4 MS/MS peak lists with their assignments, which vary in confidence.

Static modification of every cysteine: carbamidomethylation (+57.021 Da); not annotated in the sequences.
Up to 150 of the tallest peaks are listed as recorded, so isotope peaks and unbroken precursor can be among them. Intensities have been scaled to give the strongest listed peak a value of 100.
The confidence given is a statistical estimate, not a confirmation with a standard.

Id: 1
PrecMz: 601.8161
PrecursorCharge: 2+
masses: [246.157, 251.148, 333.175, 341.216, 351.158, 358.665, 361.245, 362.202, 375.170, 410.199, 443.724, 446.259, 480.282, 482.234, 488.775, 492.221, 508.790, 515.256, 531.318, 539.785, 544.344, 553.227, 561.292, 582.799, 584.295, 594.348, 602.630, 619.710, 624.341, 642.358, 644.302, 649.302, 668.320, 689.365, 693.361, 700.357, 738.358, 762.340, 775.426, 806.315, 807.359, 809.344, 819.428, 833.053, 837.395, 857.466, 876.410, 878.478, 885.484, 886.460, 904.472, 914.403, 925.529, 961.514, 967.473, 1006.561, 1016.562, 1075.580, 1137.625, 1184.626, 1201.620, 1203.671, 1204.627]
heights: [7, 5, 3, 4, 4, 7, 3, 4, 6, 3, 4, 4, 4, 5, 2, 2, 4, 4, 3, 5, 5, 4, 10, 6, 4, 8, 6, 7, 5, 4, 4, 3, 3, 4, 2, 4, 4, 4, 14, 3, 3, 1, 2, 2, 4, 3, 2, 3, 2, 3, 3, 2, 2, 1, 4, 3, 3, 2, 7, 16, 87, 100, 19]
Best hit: EGIQK(+86.04)DLDAK, uncertain
Peak assignments:
* 333.175 = y3
* 446.259 = y4
* 561.292 = y5
* 775.426 = y6
* 1016.562 = y8
* 508.790 = y8^2
* 642.358 = b5
* 885.484 = y7-H2O
* 886.460 = y7-NH3
* 443.724 = y7-NH3^2
* 410.199 = b4-H2O
* 624.341 = b5-H2O
* 967.473 = b8-H2O

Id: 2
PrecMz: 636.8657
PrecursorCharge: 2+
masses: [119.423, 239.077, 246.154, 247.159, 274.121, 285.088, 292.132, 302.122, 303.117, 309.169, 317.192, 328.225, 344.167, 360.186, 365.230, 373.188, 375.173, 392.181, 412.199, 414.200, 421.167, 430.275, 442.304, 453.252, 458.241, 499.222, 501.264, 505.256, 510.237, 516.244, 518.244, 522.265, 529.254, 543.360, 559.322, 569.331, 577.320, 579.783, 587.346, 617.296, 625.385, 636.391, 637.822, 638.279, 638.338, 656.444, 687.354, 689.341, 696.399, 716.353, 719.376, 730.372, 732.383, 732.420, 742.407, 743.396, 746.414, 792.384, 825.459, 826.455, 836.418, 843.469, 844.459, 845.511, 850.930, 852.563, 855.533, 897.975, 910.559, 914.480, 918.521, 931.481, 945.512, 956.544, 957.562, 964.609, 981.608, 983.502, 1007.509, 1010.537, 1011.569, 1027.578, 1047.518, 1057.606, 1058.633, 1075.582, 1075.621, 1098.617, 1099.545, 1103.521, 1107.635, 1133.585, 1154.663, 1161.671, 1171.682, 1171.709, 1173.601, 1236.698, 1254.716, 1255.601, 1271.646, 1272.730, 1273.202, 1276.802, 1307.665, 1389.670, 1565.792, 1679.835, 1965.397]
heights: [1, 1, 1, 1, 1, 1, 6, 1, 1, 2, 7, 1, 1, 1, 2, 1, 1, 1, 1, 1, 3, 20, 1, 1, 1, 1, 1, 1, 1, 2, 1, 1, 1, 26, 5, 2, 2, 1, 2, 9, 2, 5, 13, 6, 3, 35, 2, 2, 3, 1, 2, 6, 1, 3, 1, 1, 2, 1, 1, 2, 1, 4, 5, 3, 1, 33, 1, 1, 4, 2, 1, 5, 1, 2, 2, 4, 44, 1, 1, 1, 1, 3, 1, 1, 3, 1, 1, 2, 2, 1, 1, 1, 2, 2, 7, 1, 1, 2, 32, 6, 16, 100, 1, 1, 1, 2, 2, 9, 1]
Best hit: TWEK(+72.02)LLLAAR, probable
Modified residues: lactylation on K4
Formula: C59H97N15O16
Theoretical neutral mass: 1271.7238 Da
Protein: Small ribosomal subunit protein uS2 (Rpsa, P14206)
Position in protein: 54-63
Organism: Mus musculus
Order not shown by the fragments: W2-K4
Peak assignments:
* 246.154 = y2
* 317.192 = y3
* 430.275 = y4
* 543.360 = y5
* 656.444 = y6
* 1171.682 = y9
* 617.296 = b4
* 730.372 = b5
* 843.469 = b6
* 956.544 = b7
* 1027.578 = b8
* 1098.617 = b9
* 1154.663 = y9-NH3
* 1272.730 = precursor
* 516.244 = internal-WEK(+72.02)

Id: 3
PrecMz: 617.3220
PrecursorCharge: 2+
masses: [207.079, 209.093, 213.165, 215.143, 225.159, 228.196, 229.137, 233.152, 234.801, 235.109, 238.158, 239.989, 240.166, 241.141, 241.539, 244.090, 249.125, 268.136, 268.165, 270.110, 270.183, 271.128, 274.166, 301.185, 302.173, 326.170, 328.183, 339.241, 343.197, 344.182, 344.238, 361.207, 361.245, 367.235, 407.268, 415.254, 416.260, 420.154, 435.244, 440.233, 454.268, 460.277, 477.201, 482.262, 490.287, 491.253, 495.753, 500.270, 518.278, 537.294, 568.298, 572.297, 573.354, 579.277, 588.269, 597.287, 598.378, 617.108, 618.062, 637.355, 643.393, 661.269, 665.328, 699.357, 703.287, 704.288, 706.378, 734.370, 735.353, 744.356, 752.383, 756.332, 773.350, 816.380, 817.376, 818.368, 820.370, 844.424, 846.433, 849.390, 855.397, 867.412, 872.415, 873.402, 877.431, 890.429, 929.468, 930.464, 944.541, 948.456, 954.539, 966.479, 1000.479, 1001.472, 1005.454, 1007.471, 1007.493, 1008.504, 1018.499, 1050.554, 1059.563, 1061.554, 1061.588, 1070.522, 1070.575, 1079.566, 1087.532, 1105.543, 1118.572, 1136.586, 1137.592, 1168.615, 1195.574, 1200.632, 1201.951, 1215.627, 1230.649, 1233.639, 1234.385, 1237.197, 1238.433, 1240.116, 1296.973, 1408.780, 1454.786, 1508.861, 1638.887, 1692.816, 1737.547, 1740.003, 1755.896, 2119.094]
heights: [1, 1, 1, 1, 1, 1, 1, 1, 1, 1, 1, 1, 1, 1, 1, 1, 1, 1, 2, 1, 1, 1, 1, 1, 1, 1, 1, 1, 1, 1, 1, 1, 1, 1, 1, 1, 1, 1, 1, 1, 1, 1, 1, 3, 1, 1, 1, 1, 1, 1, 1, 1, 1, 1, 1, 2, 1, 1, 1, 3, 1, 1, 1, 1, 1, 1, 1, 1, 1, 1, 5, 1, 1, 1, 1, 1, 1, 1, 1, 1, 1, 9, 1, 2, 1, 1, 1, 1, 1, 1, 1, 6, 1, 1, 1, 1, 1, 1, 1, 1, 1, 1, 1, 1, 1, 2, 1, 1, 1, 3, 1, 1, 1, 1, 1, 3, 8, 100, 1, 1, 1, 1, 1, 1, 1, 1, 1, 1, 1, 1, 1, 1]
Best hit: PGLVDDFEK(+86.04)K, probable
Modified residues: hydroxyisobutyrylation on K9
Formula: C56H88N12O19
Theoretical neutral mass: 1232.6289 Da
Protein: ATP synthase peripheral stalk subunit d, mitochondrial (Atp5pd, Q9DCX2)
Position in protein: 64-73
Organism: Mus musculus
Order not shown by the fragments: none
Peak assignments:
* 361.245 = y2
* 490.287 = y3
* 637.355 = y4
* 752.383 = y5
* 867.412 = y6
* 966.479 = y7
* 1079.566 = y8
* 1136.586 = y9
* 268.165 = b3
* 367.235 = b4
* 482.262 = b5
* 597.287 = b6
* 744.356 = b7
* 873.402 = b8
* 1087.532 = b9
* 734.370 = y5-H2O
* 735.353 = y5-NH3
* 1061.554 = y8-H2O
* 1118.572 = y9-H2O
* 579.277 = b6-H2O
* 855.397 = b8-H2O
* 339.241 = a4
* 454.268 = a5
* 1233.639 = precursor
* 270.183 = internal-GLV
* 477.201 = internal-VDDF
* 491.253 = internal-FEK(+86.04)
* 1137.592 = y9 isotope

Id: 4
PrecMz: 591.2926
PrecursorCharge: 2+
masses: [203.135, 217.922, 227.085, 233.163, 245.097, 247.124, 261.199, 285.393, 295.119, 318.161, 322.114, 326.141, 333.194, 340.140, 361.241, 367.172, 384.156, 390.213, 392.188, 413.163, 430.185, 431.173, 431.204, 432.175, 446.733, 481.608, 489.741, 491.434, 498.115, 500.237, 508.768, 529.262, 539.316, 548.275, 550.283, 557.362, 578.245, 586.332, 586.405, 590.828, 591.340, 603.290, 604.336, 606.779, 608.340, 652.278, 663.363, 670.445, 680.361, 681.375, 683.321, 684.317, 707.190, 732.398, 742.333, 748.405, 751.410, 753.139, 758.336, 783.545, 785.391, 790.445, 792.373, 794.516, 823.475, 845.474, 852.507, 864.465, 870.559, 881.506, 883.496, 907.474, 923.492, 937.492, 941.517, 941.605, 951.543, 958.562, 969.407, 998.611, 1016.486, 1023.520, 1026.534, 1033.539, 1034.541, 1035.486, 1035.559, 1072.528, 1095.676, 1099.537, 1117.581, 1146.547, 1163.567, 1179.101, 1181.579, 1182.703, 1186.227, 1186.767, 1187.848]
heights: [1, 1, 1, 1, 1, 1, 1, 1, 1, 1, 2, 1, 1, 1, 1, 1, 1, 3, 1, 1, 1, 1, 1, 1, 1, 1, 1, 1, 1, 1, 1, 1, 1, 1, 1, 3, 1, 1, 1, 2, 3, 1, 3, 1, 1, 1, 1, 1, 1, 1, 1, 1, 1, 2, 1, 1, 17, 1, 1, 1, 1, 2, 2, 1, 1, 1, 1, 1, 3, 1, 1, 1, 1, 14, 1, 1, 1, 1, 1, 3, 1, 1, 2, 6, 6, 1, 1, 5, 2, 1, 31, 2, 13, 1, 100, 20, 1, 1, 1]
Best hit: M(+15.99)PWFK(+86.04)GWK, probable
Modified residues: oxidation on M1 and hydroxyisobutyrylation on K5
Formula: C59H80N12O12S
Theoretical neutral mass: 1180.5739 Da
Termini: one end was not made by the enzyme
Order not shown by the fragments: W7-K8
Peak assignments:
* 333.194 = y2
* 390.213 = y3
* 751.410 = y5
* 937.492 = y6
* 1034.541 = y7
* 245.097 = b2
* 431.173 = b3
* 578.245 = b4
* 792.373 = b5
* 586.332 = y4-H2O
* 227.085 = b2-H2O
* 367.172 = b3-CH4SO
* 413.163 = b3-H2O
* 785.391 = b6-CH4SO
* 1181.579 = precursor

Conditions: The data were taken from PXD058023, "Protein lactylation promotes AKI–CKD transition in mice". Sample species: Mus musculus. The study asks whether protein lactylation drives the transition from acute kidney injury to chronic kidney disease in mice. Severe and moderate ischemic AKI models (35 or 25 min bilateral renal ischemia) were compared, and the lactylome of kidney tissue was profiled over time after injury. Cleavage enzyme: trypsin. Which instrument? timsTOF Pro. The peak lists were processed by MaxQuant, which moves fragments of known charge to their 1+ m/z.